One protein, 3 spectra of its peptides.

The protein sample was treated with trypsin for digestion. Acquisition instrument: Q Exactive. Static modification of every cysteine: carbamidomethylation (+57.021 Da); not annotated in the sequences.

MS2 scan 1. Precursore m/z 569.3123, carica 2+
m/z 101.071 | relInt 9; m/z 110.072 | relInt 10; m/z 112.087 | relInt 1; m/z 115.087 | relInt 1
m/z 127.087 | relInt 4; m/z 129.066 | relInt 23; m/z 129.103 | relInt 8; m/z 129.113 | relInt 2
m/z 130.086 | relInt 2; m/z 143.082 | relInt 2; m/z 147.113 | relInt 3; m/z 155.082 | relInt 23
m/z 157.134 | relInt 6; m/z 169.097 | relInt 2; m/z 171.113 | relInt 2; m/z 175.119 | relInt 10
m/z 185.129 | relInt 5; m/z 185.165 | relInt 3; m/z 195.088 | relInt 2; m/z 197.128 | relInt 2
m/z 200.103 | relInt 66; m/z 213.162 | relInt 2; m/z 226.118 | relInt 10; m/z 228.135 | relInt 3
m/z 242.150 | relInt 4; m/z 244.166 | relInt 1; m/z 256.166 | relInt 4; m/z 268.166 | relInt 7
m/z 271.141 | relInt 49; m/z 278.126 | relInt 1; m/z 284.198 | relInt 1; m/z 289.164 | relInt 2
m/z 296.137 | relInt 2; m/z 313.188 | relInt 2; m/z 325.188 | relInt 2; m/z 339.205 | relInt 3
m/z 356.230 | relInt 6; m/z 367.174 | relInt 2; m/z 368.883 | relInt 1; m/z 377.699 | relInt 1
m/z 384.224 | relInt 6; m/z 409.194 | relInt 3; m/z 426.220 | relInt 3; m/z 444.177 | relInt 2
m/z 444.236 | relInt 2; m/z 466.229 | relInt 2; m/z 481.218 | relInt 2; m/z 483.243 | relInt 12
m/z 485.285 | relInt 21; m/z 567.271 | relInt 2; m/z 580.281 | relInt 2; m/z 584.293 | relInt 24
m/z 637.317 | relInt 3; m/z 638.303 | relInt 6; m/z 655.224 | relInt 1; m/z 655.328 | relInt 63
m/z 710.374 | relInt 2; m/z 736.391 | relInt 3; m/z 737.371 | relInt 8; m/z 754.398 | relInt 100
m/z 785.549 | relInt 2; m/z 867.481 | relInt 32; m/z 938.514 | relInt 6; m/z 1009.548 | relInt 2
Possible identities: {"GAAAIVATGHNR": "99%"}
Fragment matches: {"754.398": "y7", "200.103": "b3", "655.328": "y6", "271.141": "b4", "867.481": "y8", "584.293": "y5", "129.066": "b2", "483.243": "y4", "175.119": "y1", "110.072": "Imm-H", "101.071": "a2", "737.371": "y7-NH3", "938.514": "y9", "384.224": "b5", "157.134": "internal AI-CO", "356.230": "a5", "638.303": "y6-NH3", "185.129": "internal AI", "256.166": "internal AAI", "409.194": "y3-NH3", "185.165": "internal IV-CO", "637.317": "y6-H2O", "736.391": "y7-H2O", "426.220": "y3", "143.082": "internal AA", "289.164": "y2", "1009.548": "y10", "195.088": "internal GH", "367.174": "internal ATGH", "171.113": "internal VA", "296.137": "internal TGH", "213.162": "internal IV", "129.113": "Imm-R", "115.087": "internal AA-CO", "377.699": "y7++", "112.087": "Imm-R-NH3", "284.198": "internal AIV", "278.126": "internal TGH-H2O"}

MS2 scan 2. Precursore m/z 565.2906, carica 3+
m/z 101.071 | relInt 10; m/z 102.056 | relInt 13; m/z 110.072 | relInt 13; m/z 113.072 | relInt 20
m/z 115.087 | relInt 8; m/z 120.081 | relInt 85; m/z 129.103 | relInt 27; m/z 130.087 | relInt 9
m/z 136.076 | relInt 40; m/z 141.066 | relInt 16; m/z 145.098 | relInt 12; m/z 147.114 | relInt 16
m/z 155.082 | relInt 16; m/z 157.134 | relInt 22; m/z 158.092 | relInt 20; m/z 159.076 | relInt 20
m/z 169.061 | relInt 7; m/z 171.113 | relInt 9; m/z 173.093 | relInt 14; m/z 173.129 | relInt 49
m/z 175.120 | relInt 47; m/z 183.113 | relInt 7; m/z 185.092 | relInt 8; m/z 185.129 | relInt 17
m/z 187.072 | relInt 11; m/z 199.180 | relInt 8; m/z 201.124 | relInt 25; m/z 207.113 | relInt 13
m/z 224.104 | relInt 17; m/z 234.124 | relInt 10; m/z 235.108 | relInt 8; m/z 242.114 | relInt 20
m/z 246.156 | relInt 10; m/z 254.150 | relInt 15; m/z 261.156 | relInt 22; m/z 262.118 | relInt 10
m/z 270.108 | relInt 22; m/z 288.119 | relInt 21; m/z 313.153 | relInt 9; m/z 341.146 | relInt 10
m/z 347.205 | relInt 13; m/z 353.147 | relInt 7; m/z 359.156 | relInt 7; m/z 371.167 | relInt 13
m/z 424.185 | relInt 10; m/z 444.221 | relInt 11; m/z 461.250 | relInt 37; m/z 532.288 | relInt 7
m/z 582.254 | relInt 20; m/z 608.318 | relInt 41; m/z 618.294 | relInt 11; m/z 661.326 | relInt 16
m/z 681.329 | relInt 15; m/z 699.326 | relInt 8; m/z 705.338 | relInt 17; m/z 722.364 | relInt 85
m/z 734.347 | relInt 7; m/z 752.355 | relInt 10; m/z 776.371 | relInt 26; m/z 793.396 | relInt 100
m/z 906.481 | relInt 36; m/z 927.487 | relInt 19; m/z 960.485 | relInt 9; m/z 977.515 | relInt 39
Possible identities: {"GTTADATVALANFNTAR": "99%"}
Fragment matches: {"793.396": "y7", "722.364": "y6", "120.081": "Imm-F", "173.129": "internal TV-CO", "175.120": "y1", "608.318": "y5", "977.515": "y9", "461.250": "y4", "906.481": "y8", "776.371": "y7-NH3", "201.124": "internal TV", "270.108": "internal TAD-H2O", "157.134": "internal AL-CO", "288.119": "internal TAD", "158.092": "y1-NH3", "159.076": "b2", "242.114": "b3-H2O", "705.338": "y6-NH3", "185.129": "internal AL", "141.066": "b2-H2O", "155.082": "internal TA-H2O", "173.093": "internal TA", "347.205": "y3", "145.098": "internal TA-CO", "444.221": "y4-NH3", "187.072": "internal AD", "246.156": "y2", "262.118": "internal NF", "234.124": "internal NF-CO", "313.153": "b4-H2O", "960.485": "y9-NH3", "171.113": "internal VA", "699.326": "b8-H2O", "183.113": "internal TV-H2O", "359.156": "internal TADA"}

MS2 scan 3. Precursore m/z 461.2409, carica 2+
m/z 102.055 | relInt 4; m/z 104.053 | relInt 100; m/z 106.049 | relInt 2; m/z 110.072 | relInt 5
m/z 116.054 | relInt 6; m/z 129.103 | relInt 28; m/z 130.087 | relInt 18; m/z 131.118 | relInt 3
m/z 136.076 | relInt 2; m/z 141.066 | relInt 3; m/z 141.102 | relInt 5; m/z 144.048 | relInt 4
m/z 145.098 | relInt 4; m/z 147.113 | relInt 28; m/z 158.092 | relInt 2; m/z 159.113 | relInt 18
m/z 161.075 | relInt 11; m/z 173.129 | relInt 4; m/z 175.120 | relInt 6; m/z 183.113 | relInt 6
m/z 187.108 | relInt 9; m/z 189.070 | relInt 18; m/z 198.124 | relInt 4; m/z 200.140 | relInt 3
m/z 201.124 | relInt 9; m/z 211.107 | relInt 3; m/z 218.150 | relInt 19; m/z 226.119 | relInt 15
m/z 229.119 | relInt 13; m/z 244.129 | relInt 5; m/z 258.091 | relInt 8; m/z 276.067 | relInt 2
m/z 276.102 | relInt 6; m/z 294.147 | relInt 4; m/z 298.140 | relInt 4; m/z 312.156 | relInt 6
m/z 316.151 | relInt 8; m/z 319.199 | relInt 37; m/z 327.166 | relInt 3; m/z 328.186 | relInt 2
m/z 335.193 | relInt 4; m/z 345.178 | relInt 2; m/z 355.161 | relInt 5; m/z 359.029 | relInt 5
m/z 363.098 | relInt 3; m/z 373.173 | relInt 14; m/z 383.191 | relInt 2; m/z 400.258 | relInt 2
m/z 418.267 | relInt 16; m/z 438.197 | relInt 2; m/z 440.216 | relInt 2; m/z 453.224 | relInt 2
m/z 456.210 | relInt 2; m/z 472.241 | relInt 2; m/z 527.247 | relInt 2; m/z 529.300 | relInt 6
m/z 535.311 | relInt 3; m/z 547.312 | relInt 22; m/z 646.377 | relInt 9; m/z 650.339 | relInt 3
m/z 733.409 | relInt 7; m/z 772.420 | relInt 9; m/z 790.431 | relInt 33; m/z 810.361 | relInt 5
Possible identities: {"MGSVEVTAK": "99%"}
Fragment matches: {"104.053": "Imm-M", "319.199": "y3", "790.431": "y8", "129.103": "y1-H2O", "147.113": "y1", "547.312": "y5", "218.150": "y2", "130.087": "y1-NH3", "159.113": "internal SV-CO", "189.070": "b2", "418.267": "y4", "226.119": "internal GSV-H2O", "373.173": "internal GSVE", "229.119": "internal VE", "161.075": "a2", "201.124": "y2-NH3", "187.108": "internal SV", "772.420": "y8-H2O", "646.377": "y6", "258.091": "b3-H2O", "316.151": "internal SVE", "733.409": "y7", "276.102": "b3", "529.300": "y5-H2O", "244.129": "internal GSV", "102.055": "Imm-E", "298.140": "internal SVE-H2O", "211.107": "internal VE-H2O", "200.140": "y2-H2O", "328.186": "internal VEV", "400.258": "y4-H2O"}

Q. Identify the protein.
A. Uncharacterized protein (HMPREF9195_00522, A0AA87NUL4, Treponema medium).

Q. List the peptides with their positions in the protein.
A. GTTADATVALANFNTAR (348-364), GAAAIVATGHNR (423-434), MGSVEVTAK (445-453).

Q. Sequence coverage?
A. 38 of 591 residues covered (6%).